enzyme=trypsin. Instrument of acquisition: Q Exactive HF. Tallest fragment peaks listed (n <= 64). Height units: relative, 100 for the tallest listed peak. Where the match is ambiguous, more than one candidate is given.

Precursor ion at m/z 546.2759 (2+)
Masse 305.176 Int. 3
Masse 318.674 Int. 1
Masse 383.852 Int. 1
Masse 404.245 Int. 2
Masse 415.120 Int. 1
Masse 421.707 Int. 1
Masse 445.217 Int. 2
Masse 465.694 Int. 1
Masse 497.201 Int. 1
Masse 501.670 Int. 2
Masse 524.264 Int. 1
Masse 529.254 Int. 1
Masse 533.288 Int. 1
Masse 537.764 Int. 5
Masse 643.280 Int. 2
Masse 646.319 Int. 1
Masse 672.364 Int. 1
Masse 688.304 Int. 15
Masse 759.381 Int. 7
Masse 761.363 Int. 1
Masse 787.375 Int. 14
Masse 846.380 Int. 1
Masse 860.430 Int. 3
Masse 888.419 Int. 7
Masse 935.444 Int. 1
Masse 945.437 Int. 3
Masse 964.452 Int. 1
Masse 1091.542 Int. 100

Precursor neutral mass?
Computed: 1090.537 Da. Method: (m/z − 1.00728) × 2.

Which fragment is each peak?
y3 +TGK 305.176, y4 +V 404.245, y5 +E 533.288, y8 +LC(cam)E 935.444, b5 688.304, b6 +V 787.375, b7 +T 888.419, b8 +G 945.437, a6 759.381, p-NH3^2+ 537.764, p 1091.542

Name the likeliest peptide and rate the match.
RLC(cam)EEVTGK (prob. 0.99)

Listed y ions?
y3, y4, y5 and y8.

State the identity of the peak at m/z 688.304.
The peak at m/z 688.304 belongs to b5, i.e. the first 5 residues (RLCEE), charge 1+.

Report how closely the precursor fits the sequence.
From the calculated m/z, 546.2793, an error of -6.3 ppm follows.